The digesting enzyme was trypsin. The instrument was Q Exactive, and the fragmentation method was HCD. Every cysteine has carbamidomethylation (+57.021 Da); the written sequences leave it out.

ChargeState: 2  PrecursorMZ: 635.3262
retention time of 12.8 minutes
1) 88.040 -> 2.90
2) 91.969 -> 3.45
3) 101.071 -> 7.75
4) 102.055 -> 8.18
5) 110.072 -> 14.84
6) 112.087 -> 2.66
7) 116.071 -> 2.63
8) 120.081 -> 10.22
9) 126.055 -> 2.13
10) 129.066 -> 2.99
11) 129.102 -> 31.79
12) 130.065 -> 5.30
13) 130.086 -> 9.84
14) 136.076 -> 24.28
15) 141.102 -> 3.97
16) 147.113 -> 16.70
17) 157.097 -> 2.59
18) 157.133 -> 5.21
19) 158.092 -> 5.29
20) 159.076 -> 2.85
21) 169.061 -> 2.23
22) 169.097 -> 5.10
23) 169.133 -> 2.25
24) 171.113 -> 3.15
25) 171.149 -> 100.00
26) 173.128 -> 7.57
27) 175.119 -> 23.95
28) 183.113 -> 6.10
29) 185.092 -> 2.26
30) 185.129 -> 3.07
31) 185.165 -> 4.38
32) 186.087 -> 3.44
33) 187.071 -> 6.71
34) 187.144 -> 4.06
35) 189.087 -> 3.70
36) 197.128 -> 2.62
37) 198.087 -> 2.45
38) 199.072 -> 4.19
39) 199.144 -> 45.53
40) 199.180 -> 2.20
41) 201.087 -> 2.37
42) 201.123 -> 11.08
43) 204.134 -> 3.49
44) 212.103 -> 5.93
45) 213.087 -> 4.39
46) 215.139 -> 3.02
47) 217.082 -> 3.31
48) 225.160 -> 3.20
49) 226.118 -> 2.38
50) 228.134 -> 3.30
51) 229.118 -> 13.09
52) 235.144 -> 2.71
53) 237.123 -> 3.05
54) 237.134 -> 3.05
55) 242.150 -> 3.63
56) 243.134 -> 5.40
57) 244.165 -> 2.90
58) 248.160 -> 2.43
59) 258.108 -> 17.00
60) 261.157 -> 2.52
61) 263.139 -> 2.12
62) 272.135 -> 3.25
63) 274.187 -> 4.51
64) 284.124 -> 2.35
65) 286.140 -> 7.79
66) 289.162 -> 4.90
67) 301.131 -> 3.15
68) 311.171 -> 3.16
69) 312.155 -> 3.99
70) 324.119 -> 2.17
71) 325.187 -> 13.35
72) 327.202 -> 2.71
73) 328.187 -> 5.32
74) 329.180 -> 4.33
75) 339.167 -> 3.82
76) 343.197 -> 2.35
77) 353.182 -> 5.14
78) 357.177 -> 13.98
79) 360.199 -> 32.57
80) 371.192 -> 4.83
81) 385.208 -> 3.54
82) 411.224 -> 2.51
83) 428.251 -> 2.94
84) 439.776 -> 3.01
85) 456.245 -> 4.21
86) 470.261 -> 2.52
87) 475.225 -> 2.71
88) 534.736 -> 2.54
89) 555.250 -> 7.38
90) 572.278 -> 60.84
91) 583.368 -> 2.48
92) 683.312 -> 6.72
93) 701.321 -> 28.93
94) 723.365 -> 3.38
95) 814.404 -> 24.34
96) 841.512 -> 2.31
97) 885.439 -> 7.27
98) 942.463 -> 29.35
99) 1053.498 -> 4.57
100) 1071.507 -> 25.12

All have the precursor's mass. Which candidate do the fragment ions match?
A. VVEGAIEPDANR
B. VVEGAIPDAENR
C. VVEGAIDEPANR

Best fit: A
Ion matches (b and y): 14 for A, 11 for B and 12 for C.

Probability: 99%
Fragment ions: D immonium (88.040), int. GA-CO (101.071), E immonium (102.055), R-NH3 immonium (112.087), int. GA (129.066), int. AI-CO (157.133), y1-NH3 (158.092), int. EG-CO (159.076), int. EG-H2O (169.061), a2 (171.149), y1 (175.119), int. PD-CO (185.092), int. AI (185.129), int. AN (186.087), int. EG (187.071), b2 (199.144), int. VE-CO (201.123), int. PD (213.087), int. IE-CO (215.139), int. VE (229.118), int. GAI (242.150), int. IE (243.134), int. EGA (258.108), y2-NH3 (272.135), int. PDA (284.124), int. VEG (286.140), y2 (289.162), b3 (328.187), int. VEGA (357.177), y3 (360.199), int. EGAI (371.192), b4 (385.208), int. AIEP (411.224), a5 (428.251), b5 (456.245), y4 (475.225), y5-NH3 (555.250), y5 (572.278), y6-H2O (683.312), y6 (701.321), y7 (814.404), y8 (885.439), y9 (942.463), y10-H2O (1053.498), y10 (1071.507)